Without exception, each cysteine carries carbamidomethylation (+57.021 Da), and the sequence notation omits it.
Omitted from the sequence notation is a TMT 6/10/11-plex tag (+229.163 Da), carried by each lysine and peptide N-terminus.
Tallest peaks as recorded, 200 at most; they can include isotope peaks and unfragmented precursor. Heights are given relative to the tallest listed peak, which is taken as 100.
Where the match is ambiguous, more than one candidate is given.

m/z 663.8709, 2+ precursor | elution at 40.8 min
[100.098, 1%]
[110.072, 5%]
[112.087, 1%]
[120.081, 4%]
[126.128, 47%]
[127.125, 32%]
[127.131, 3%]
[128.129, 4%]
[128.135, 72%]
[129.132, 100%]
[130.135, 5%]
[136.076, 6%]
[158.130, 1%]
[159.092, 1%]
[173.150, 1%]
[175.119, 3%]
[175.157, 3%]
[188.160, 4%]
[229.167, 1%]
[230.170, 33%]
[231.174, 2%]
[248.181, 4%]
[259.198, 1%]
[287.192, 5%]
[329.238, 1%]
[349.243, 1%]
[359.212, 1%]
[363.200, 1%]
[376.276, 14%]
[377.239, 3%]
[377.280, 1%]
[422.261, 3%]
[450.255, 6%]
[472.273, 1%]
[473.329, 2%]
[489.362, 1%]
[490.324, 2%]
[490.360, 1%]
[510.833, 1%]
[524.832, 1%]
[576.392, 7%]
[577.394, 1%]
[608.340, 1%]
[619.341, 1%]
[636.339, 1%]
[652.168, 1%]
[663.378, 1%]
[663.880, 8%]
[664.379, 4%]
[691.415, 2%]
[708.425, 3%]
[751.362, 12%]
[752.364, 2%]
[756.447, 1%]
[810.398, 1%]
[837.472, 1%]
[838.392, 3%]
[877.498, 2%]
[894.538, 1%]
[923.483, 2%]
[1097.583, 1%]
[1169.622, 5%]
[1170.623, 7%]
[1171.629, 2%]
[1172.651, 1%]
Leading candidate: GYWDSIK (secure)
Calculated monoisotopic mass: 1325.7385 Da | Mass error: -8.5 ppm | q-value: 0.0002 | From protein: Peptidoglycan recognition protein 6 isoform X1 (pglyrp6, A0AC58IZ25) | Location: 202-208 | Neutral mass: 1325.727 Da | Residues whose order the peaks leave open: none
Peak annotations: 129.132 = tag reporter, 128.135 = tag reporter, 126.128 = tag reporter, 230.170 = tag ion, 127.125 = tag reporter, 376.276 = y1, 751.362 = b4, 663.880 = precursor++, 576.392 = y3, 450.255 = b2, 136.076 = imm Y, 287.192 = b1, 130.135 = tag reporter, 664.379 = precursor++ isotope, 128.129 = tag reporter, 838.392 = b5, 422.261 = a2, 127.131 = tag reporter, 752.364 = b4 isotope, 691.415 = y4, 877.498 = y5, 231.174 = tag ion isotope, 489.362 = y2, 377.280 = y1 isotope, 159.092 = imm W, 810.398 = a5, 608.340 = a3, 636.339 = b3, 577.394 = y3 isotope, 259.198 = a1

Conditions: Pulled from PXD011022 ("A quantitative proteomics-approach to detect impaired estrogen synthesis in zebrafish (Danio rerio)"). Taxonomy: Danio rerio. Experimental condition: material: testis; time: 21 days exposure. Proteins were cut into peptides with trypsin. MS instrument: Q Exactive.